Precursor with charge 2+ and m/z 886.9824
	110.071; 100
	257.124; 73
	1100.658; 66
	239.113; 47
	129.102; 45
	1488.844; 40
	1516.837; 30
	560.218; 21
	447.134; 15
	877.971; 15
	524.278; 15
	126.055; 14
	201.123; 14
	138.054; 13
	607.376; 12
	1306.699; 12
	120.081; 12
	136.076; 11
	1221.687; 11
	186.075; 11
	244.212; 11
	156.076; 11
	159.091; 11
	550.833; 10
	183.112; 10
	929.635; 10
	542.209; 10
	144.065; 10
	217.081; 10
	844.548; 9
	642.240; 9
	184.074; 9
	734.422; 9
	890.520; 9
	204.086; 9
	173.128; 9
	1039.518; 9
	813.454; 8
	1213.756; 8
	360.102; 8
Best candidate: LSEDDLPIRPIGPIHT 99%
Modifications: none; Chemical formula: C79H129N21O25; Calculated mass: 1771.9468 Da; Mass error: +1.9 ppm; Backbone bonds with an ion: 8 of 15; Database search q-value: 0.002; Protein's organism: Diaphorina citri; Precursor neutral mass: 1771.950 Da; Residues whose order the peaks leave open: L1-S2, E3-D5, P7-I8, P10-I11, P13-I14, H15-T16
Fragment ions: 110.071 = immonium H, 257.124 = y2, 1100.658 = y10, 239.113 = y2-H2O, 1488.844 = a14, 1516.837 = b14, 560.218 = b5, 447.134 = internal SEDD, 877.971 = precursor-H2O++, 524.278 = y5, 201.123 = b2, 607.376 = y11++, 1306.699 = b12, 550.833 = y10++, 183.112 = b2-H2O, 542.209 = b5-H2O, 217.081 = internal SE, 734.422 = y7, 890.520 = y8, 173.128 = a2, 1213.756 = y11, 360.102 = internal EDD

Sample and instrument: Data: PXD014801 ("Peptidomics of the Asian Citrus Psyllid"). Sample from Diaphorina citri. There was no protease digestion in this experiment. Acquisition was done on Orbitrap Fusion Lumos.